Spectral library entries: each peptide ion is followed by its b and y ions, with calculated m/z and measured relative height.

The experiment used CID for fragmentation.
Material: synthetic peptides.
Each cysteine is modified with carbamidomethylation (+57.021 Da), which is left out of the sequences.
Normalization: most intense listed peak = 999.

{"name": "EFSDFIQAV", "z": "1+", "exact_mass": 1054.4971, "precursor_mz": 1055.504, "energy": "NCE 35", "mzs": [317.182, 430.266, 479.177, 577.334, 626.246, 692.361, 739.330, 779.393, 867.388, 938.425], "intensities": [20, 30, 30, 20, 120, 20, 450, 30, 410, 999], "ion": ["y3", "y4", "b4", "y5", "b5", "y6", "b6", "y7", "b7", "b8"]}

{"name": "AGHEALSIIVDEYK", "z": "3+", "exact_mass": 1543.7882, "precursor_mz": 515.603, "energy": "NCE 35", "mzs": [310.176, 327.161, 333.664, 383.703, 390.206, 439.219, 440.245, 446.748, 483.761, 496.282, 554.246, 579.289, 618.317, 653.314, 666.321, 699.849, 766.398, 779.405, 879.482, 892.489], "intensities": [50, 120, 20, 490, 300, 40, 150, 450, 70, 310, 460, 80, 50, 999, 180, 50, 500, 470, 30, 80], "ion": ["y2", "y5^2+", "b7^2+", "y6^2+", "b8^2+", "y3", "y7^2+", "b9^2+", "y8^2+", "b10^2+", "y4", "b6", "b12^2+", "y5", "b7", "b13^2+", "y6", "b8", "y7", "b9"]}

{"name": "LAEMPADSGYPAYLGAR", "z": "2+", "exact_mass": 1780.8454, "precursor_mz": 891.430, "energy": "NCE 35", "mzs": [303.178, 314.171, 416.262, 445.212, 542.264, 579.325, 613.301, 650.362, 669.328, 728.328, 734.848, 747.415, 799.369, 815.360, 834.888, 872.382, 910.478, 967.500, 1035.445, 1054.532, 1169.559, 1203.535, 1240.596, 1337.648, 1366.598, 1468.689, 1479.682, 1607.741], "intensities": [40, 130, 80, 140, 10, 50, 40, 20, 769, 100, 360, 839, 90, 90, 10, 40, 100, 230, 350, 210, 110, 30, 60, 999, 50, 30, 50, 10], "ion": ["y3", "b3", "y4", "b4", "b5", "y5", "b6", "y6", "y13^2+", "b7", "y14^2+", "y7", "y15^2+", "b8", "y16^2+", "b9", "y8", "y9", "b10", "y10", "y11", "b12", "y12", "y13", "b13", "y14", "b14", "b16"]}

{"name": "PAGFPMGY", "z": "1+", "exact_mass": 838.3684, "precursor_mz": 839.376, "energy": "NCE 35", "mzs": [370.143, 373.187, 467.196, 470.240, 601.280, 614.264, 658.302, 671.286, 742.323], "intensities": [30, 70, 999, 40, 120, 80, 180, 50, 30], "ion": ["y3", "b4", "y4", "b5", "b6", "y5", "b7", "y6", "y7"]}

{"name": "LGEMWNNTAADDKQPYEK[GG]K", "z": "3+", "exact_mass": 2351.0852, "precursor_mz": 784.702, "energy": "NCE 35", "mzs": [300.155, 389.251, 389.708, 431.196, 453.738, 518.293, 575.299, 617.275, 632.812, 668.331, 681.357, 703.849, 723.820, 731.318, 754.373, 778.409, 811.394, 836.375, 845.361, 868.416, 906.468, 946.409, 961.456, 982.428, 1017.446, 1026.976, 1034.563, 1088.483, 1091.497, 1103.497, 1120.008, 1149.590, 1203.510, 1318.537, 1335.654, 1446.632], "intensities": [160, 210, 40, 120, 30, 190, 260, 100, 130, 200, 50, 280, 30, 80, 190, 190, 340, 20, 50, 619, 50, 20, 999, 60, 50, 649, 60, 10, 250, 50, 490, 40, 60, 40, 20, 40], "ion": ["b3", "y2", "y5^2+", "b4", "y6^2+", "y3", "y8^2+", "b5", "y9^2+", "y10^2+", "y4", "y11^2+", "b13^2+", "b6", "y12^2+", "y5", "y13^2+", "b15^2+", "b7", "y14^2+", "y6", "b8", "y15^2+", "b17^2+", "b9", "y16^2+", "y7", "b10", "y17^2+", "b18^2+", "y18^2+", "y8", "b11", "b12", "y10", "b13"]}

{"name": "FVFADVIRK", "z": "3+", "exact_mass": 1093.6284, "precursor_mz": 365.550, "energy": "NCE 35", "mzs": [247.144, 258.187, 351.219, 424.753, 474.287, 580.277], "intensities": [130, 110, 30, 999, 100, 30], "ion": ["b2", "y4^2+", "y6^2+", "y7^2+", "y8^2+", "b5"]}

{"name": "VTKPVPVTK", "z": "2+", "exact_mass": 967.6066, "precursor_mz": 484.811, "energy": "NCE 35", "mzs": [201.123, 248.160, 311.700, 329.218, 384.753, 426.271, 435.276, 444.282, 525.340, 543.350, 622.392, 640.403, 721.461, 768.498, 822.508, 869.545], "intensities": [30, 30, 30, 30, 480, 30, 90, 130, 20, 20, 30, 999, 30, 110, 30, 10], "ion": ["b2", "y2", "b6^2+", "b3", "y7^2+", "b4", "y8^2+", "y4", "b5", "y5", "b6", "y6", "b7", "y7", "b8", "y8"]}

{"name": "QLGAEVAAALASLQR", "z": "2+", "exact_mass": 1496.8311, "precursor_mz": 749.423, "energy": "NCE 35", "mzs": [242.150, 303.178, 370.208, 416.262, 499.251, 503.294, 574.331, 598.320, 669.357, 687.415, 740.394, 758.452, 811.431, 829.489, 900.526, 924.515, 995.552, 999.595, 1082.584, 1128.637, 1199.674, 1256.696, 1323.727], "intensities": [10, 40, 10, 80, 30, 430, 330, 60, 70, 230, 999, 240, 90, 270, 380, 130, 200, 170, 40, 70, 10, 100, 20], "ion": ["b2", "y2", "b4", "y3", "b5", "y4", "y5", "b6", "b7", "y6", "b8", "y7", "b9", "y8", "y9", "b10", "b11", "y10", "b12", "y11", "y12", "y13", "b14"]}

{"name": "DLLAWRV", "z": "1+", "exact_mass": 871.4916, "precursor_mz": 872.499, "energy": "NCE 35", "mzs": [342.202, 413.239, 460.267, 531.304, 599.319, 644.388, 755.420, 757.472], "intensities": [50, 40, 20, 20, 30, 30, 310, 999], "ion": ["b3", "b4", "y3", "y4", "b5", "y5", "b6", "y6"]}

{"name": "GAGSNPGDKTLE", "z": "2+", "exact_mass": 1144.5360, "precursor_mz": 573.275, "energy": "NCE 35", "mzs": [261.145, 273.119, 387.162, 437.219, 443.207, 480.735, 484.215, 490.287, 499.749, 509.246, 541.237, 605.314, 662.336, 759.388, 784.358, 873.431, 885.406, 960.463, 998.490, 1017.485], "intensities": [71, 30, 111, 10, 121, 40, 40, 131, 999, 212, 172, 20, 30, 605, 40, 81, 151, 20, 494, 20], "ion": ["y2", "b4", "b5", "y8^2+", "b10^2+", "y9^2+", "b6", "y4", "b11^2+", "y10^2+", "b7", "y5", "y6", "y7", "b9", "y8", "b10", "y9", "b11", "y10"]}